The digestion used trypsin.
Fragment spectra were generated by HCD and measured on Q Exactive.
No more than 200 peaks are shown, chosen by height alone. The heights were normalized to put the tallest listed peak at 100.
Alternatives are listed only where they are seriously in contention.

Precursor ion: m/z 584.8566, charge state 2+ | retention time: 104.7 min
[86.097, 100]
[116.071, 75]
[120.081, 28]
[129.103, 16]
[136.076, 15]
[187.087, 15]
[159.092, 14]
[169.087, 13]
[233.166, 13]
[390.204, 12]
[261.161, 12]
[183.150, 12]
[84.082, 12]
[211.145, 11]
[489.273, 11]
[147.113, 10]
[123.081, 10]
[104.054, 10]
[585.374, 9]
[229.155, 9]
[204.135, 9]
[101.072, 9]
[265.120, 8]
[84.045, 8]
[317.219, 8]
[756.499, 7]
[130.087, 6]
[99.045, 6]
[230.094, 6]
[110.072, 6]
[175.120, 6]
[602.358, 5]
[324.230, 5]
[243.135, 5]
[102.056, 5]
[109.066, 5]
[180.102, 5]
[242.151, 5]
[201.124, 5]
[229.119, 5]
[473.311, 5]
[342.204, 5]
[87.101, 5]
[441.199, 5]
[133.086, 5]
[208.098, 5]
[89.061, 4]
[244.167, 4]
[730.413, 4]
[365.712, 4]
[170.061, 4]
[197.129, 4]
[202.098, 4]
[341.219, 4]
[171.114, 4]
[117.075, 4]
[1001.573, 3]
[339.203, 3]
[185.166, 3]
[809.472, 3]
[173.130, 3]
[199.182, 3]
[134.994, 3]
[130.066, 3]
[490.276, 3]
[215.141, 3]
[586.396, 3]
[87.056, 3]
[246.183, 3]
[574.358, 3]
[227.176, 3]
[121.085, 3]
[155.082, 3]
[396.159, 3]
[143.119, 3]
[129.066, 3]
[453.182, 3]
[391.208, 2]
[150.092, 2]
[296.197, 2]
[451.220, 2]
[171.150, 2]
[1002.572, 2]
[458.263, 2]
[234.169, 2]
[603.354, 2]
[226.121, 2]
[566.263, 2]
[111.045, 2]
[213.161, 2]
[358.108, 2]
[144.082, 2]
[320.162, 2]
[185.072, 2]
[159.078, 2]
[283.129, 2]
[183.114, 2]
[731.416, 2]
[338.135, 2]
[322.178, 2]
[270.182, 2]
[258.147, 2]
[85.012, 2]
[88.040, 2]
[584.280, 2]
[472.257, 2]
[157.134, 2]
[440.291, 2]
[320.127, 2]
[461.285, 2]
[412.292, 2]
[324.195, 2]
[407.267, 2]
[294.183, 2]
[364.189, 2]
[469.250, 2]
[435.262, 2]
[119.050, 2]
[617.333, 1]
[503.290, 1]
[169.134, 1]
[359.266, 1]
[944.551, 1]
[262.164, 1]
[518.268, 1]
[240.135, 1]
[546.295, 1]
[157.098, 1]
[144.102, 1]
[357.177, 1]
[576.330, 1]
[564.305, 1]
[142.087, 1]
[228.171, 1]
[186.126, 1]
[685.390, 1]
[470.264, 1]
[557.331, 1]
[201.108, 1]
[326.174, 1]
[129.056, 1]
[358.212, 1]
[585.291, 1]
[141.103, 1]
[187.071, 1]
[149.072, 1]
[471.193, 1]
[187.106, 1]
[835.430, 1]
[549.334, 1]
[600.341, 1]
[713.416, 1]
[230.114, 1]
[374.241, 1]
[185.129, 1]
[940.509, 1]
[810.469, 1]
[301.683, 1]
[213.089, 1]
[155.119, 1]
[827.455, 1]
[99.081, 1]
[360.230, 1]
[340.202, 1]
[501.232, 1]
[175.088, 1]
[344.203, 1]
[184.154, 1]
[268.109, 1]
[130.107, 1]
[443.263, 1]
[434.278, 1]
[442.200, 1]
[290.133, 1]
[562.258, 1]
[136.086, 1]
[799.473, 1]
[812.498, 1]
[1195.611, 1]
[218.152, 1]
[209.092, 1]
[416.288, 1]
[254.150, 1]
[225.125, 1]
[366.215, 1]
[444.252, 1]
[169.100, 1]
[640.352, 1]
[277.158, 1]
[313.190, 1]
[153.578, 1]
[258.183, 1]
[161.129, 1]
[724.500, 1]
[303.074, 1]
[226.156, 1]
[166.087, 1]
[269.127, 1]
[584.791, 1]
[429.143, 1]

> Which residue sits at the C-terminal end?
Proline, i.e. P.

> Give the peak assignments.
imm(E-H2O) 84.045
imm(L/I) 86.097
imm(L/I) iso1 87.101
imm(Q) 101.072
imm(E) 102.056
y1 116.071
y1 iso1 117.075
imm(F) 120.081
imm(F) iso1 121.085
y2-H2O 211.145
y2 229.155
a2 233.166
a2 iso1 234.169
b2 261.161
b2 iso1 262.164
int LEV-H2O 324.195
y3-H2O 324.230
int IQP 339.203
int VIQ 341.219
int LEV 342.204
b3 390.204
b3 iso1 391.208
int EVIQ 470.264
b4 489.273
b4 iso1 490.276
a5 574.358
b5 602.358
b6 730.413
b6 iso1 731.416

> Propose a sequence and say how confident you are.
{"FLEVIQPLLP": "99%"}

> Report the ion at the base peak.
Ion: imm(L/I). m/z: 86.097. Corresponds to the immonium ion of leucine or isoleucine.

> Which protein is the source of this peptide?
DUF1611 domain-containing protein (KsCSTR_41130, Q1Q7G7, Kuenenia stuttgartiensis), residues 339 to 348.

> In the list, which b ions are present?
b2, b3, b4, b5 and b6.